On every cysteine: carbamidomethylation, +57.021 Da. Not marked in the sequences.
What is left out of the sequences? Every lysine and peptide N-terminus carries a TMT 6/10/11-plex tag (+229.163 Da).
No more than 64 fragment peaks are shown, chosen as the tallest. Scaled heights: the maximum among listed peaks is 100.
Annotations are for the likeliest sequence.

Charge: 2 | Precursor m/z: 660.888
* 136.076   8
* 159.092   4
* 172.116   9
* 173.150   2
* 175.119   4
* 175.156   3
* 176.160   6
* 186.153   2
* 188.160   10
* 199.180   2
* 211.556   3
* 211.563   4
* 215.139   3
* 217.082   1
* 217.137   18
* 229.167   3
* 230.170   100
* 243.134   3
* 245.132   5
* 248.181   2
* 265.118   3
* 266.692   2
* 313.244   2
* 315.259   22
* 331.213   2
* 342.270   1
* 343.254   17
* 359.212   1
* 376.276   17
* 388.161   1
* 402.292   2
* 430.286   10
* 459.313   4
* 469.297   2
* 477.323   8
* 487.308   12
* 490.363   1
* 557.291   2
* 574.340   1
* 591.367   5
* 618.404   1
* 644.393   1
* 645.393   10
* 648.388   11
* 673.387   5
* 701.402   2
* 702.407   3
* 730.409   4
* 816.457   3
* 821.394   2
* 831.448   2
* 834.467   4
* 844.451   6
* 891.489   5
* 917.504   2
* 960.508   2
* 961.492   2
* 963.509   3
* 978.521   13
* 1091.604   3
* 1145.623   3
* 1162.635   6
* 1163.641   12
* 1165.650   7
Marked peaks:
| m/z | ion |
|---|---|
| 376.276 | y1+ |
| 477.323 | y2+ |
| 591.367 | y3+ |
| 648.388 | y4+ |
| 834.467 | y5+ |
| 891.489 | y6+ |
| 978.521 | y7+ |
| 343.254 | b1+ |
| 430.286 | b2+ |
| 487.308 | b3+ |
| 673.387 | b4+ |
| 730.409 | b5+ |
| 844.451 | b6+ |
| 574.340 | y3-NH3+ |
| 816.457 | y5-H2O+ |
| 960.508 | y7-H2O+ |
| 961.492 | y7-NH3+ |
| 469.297 | b3-H2O+ |
| 315.259 | a1+ |
| 402.292 | a2+ |
| 459.313 | a3+ |
| 645.393 | a4+ |
| 388.161 | int(SGWG) |
| 159.092 | imm W |
| 230.170 | intact tag |
Hits: {"ISGWGNTK": "99%"}
PTMs: only the fixed ones
Chemical formula: C54[13C]8H99N13[15N]2O16
Monoisotopic mass: 1319.7603 Da
Matched intensity: 65%
Bonds covered: 7 of 7
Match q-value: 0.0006
Observed mass: 1319.761 Da
Specificity: one end was not made by the enzyme

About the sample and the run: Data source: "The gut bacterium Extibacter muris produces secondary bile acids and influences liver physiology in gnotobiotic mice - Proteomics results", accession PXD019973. The sample under study is from Mus musculus. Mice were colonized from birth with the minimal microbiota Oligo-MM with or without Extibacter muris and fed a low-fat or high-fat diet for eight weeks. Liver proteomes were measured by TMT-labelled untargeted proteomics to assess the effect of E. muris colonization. Recorded for this sample: material: liver. Digestion protease: trypsin. Measurements were performed with Q Exactive HF as the instrument.